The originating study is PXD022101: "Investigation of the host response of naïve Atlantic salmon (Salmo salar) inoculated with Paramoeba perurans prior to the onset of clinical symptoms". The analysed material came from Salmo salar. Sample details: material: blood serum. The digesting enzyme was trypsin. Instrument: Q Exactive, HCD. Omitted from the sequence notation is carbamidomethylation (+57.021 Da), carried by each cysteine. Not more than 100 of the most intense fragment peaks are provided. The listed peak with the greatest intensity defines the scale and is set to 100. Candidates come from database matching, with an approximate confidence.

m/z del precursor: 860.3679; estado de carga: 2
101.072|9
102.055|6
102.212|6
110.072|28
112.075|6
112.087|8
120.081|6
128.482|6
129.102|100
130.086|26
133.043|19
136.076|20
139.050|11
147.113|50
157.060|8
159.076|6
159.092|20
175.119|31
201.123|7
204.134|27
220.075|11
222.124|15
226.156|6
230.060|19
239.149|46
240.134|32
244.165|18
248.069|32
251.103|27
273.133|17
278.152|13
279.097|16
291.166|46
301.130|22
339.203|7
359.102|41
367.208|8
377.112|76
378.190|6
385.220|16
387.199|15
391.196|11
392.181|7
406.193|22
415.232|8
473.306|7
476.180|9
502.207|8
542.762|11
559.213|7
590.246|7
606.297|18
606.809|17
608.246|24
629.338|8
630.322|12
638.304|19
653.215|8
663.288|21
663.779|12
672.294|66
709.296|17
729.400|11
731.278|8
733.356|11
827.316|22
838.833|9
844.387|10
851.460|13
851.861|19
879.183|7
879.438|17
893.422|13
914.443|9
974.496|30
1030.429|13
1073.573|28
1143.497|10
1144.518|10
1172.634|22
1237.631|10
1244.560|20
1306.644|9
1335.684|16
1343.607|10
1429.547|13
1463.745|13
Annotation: y1 = 147.113, y2 = 204.134, y3 = 291.166, y4 = 406.193, y6 = 608.246, y7 = 709.296, y9 = 893.422, y10 = 1030.429, y11 = 1143.497, y12 = 1244.560, b2 = 248.069, b3 = 377.112, b4 = 476.180, b7 = 827.316, y1-18 = 129.102, y1-17 = 130.086, y6-18 = 590.246, b2-18 = 230.060, b3-18 = 359.102, b5-18 = 559.213, b6-18 = 672.294, a1 = 133.043, a2 = 220.075, precursor-17^2+ = 851.861, imm E = 102.055
Putative peptide: CSEVTLDAITSDDSGK with a sodium ion in place of a proton (+21.982 Da); the site is not settled [90%]
Protein: Hemopexin (hpxb, A0A1S3MVQ2)
Residues: 252-267
Organism: Salmo salar
Precursor neutral mass: 1718.721 Da